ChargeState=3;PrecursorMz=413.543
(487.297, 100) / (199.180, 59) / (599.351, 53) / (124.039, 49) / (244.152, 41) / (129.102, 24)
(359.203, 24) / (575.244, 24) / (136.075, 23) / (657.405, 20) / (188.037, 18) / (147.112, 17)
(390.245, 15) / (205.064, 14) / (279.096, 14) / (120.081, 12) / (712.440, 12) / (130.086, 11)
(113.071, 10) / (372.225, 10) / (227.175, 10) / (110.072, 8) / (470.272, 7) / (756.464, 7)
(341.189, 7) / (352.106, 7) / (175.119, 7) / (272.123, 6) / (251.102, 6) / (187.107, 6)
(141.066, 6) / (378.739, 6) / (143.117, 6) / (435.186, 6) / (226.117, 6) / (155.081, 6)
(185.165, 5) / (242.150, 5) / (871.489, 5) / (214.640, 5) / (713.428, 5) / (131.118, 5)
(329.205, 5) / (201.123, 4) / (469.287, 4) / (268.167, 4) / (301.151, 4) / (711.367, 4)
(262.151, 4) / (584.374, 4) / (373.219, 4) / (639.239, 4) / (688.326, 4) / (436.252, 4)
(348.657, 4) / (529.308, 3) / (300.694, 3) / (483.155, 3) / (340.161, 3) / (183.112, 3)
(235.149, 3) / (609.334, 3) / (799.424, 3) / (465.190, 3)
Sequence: GM[Oxidation]YDVGLPSRK (high, 99%)
Modifications: oxidation on M2; Chemical formula: C53H87N15O17S; Share of listed intensity explained: 49%; Backbone bonds with an ion: 8 of 10; Organism: Homo sapiens; Observed mass: 1237.607 Da
Ions assigned: y4 at 487.297 | y4 2+ at 244.152 | y1-H2O at 129.102 | b6-CH4SO at 575.244 | imm Y at 136.075 | y6 at 657.405 | y1 at 147.112 | y3 at 390.245 | b2 at 205.064 | y1-NH3 at 130.086 | y4-NH3 at 470.272 | y7 at 756.464 | internal PSR at 341.189 | internal DVG at 272.123 | b2-CH4SO at 141.066 | y7 2+ at 378.739 | internal YDVG at 435.186 | y6 2+ at 329.205 | y4-H2O at 469.287 | internal GLP at 268.167 | y3-NH3 at 373.219 | b6 at 639.239 | b7-CH4SO at 688.326 | y8 2+ at 436.252 | y5 2+ at 300.694 | b4 at 483.155 | y4-H2O 2+ at 235.149

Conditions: The sample derives from Homo sapiens. Conditions of this sample: material: cell line; strain: TYKNUCP. Digest: trypsin. Spectra were acquired by HCD fragmentation.